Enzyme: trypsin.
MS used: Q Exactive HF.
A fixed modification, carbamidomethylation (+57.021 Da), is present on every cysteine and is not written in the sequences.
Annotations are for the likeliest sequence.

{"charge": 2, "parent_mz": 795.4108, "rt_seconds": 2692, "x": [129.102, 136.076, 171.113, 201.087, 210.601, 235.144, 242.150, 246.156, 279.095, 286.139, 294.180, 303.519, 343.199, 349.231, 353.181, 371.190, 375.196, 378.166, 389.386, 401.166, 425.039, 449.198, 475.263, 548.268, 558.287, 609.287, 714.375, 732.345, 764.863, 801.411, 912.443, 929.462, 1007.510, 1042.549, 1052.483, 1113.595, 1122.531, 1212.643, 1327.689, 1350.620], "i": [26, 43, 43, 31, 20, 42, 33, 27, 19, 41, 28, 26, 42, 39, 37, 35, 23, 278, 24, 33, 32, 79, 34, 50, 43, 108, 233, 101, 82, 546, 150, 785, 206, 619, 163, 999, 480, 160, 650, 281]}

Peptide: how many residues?
14 residues in total.

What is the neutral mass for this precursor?
The neutral mass is 1588.807 Da, from (m/z − 1.00728) × 2.

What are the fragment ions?
136.08 -> imm Y; 171.11 -> int(VA); 201.09 -> int(EA); 235.14 -> a2; 242.15 -> int(IQ); 246.16 -> y2; 279.10 -> int(YD); 286.14 -> int(DVA); 375.20 -> y3; 378.17 -> b3; 449.20 -> int(YDVA); 548.27 -> b5; 714.38 -> y6; 801.41 -> y7; 912.44 -> y8-NH3; 929.46 -> y8; 1042.55 -> y9; 1113.60 -> y10; 1212.64 -> y11; 1327.69 -> y12

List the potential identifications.
1. VYDVAIQSPLEEAR, 0.99

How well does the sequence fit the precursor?
The error is -1.7 ppm, given a calculated m/z of 795.4121.

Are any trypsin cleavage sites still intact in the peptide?
No, none.

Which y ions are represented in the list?
y2, y3, y6, y7, y8, y9, y10, y11 and y12.